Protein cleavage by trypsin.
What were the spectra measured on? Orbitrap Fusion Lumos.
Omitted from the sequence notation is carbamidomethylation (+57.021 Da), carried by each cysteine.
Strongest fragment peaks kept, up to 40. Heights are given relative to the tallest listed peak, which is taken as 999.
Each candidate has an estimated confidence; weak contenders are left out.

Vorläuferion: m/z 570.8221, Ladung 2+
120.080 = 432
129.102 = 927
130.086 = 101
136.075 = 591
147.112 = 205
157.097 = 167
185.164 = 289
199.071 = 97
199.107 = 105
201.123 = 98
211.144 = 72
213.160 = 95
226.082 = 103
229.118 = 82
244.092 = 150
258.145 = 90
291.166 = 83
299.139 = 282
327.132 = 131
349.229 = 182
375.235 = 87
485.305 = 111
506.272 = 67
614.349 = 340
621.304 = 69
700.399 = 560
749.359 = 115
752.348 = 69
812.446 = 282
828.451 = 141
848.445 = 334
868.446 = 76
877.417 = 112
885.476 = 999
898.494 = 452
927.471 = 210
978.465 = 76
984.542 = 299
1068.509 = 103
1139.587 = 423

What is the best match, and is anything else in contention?
  GVVGQEPVLSR 0.99

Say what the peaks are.
y3 375.235; y6 700.399; y7 828.451; y8 885.476; y9 984.542; b2 157.097; y8-NH3 868.446; a2 129.102

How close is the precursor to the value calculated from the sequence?
The error is -0.2 ppm, given a calculated m/z of 570.8222.

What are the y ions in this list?
y3, y6, y7, y8 and y9.